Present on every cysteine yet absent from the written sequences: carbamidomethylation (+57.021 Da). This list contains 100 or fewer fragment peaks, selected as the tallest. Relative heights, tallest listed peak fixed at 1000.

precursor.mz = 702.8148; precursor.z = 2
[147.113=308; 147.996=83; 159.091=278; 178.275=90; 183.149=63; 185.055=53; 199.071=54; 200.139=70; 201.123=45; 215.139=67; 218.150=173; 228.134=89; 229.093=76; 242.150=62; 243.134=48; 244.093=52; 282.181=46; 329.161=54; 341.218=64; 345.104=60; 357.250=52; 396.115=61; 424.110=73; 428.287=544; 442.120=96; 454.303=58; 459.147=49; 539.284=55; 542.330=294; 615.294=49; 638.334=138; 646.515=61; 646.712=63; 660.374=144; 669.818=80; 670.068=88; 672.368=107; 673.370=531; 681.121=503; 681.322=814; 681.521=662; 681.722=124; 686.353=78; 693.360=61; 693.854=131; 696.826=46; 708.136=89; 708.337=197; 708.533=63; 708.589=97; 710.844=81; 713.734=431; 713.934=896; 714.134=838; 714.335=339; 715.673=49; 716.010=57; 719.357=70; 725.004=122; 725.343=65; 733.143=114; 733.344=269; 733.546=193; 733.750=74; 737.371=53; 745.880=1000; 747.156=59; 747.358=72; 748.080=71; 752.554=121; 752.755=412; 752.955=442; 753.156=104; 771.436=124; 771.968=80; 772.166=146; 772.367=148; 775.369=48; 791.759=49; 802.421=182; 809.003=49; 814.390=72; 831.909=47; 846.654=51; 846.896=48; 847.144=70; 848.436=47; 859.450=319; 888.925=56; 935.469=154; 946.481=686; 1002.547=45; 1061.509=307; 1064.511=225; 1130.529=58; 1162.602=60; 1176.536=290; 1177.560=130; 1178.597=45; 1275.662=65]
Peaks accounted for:
147.113,y1 +K
218.150,y2 +A
428.287,y4 +PL
542.330,y5 +N
673.370,y6 +M
859.450,y7 +W
946.481,y8 +S
1061.509,y9 +D
1176.536,y10 +N[Deamidated]
229.093,b3 +GGN
459.147,b5 +N[Deamidated]D
200.139,y2-H2O
201.123,y2-NH3
442.120,b5-NH3
282.181,int(PLA)
345.104,int(NN[Deamidated]D)
159.091,imm(W)
ID: GGNN[Deamidated]DSWMNPLAK, high
Modifications: deamidation on N4 | Formula: C59H89N17O21S | Calculated monoisotopic mass: 1403.6140 Da | Matched intensity: 25% | Cleavages seen: 9 of 12 | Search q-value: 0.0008 | Precursor neutral mass: 1403.615 Da | Residues the ladder does not order: G1-N3, P10-L11

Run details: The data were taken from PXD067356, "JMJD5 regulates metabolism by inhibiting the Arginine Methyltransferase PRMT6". Organisms in this study: Homo sapiens and Mus musculus. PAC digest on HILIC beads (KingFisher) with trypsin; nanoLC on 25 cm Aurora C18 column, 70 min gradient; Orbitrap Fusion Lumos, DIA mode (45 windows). Sample conditions: genotype: JMJD5 catalytically dead mutant. Enzyme used for proteolysis: trypsin. The instrument in this experiment was Orbitrap Fusion Lumos; ions were fragmented by HCD.